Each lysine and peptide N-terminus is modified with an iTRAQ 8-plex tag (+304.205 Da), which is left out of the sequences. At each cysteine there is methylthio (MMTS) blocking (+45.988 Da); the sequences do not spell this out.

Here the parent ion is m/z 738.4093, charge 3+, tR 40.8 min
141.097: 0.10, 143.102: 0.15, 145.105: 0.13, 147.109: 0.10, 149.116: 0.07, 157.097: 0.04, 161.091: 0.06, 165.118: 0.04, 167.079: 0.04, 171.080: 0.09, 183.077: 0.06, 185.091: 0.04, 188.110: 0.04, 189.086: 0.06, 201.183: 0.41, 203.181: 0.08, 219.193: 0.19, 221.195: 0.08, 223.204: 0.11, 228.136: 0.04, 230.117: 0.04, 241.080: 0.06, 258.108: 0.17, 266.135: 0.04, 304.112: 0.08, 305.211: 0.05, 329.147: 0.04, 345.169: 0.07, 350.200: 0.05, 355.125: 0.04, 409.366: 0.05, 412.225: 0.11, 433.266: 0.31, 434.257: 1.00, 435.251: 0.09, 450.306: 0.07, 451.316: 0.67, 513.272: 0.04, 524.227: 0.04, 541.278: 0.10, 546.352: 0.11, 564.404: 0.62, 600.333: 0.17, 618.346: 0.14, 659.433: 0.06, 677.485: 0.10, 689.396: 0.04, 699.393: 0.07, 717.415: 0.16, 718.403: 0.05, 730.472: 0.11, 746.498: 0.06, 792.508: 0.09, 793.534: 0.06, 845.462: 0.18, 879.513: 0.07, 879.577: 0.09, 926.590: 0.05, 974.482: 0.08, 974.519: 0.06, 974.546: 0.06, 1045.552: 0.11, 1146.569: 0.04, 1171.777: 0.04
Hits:
* EPSVQEATSTSDILK	high
Modifications: only the fixed ones
Precursor error: +0.6 ppm
Protein match: Serine/arginine repetitive matrix protein 1 (SRRM1, Q8IYB3)
Location: 232-246
Order not fixed by the main ion series: P2-S3, T8-S11
Peak annotations:
ion	m/z
y1	451.316
y2	564.404
y3	677.485
y4	792.508
b1	434.257
b3	618.346
b4	717.415
b5	845.462
b6	974.519
b7	1045.552
b3-H2O	600.333
b4-H2O	699.393
internal-PS-CO	157.097
internal-TS-CO	161.091
internal-PS	185.091
internal-TS	189.086
internal-VQ	228.136
internal-QE-CO	230.117
internal-QE	258.108
internal-QEA	329.147
intact tag	305.211

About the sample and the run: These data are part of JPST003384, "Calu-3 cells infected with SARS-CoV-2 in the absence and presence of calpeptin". Taxon: Homo sapiens. Recorded for this sample: strain: Calu-3; material: cells. Peptides were produced with trypsin as the protease. MS used: TripleTOF 5600.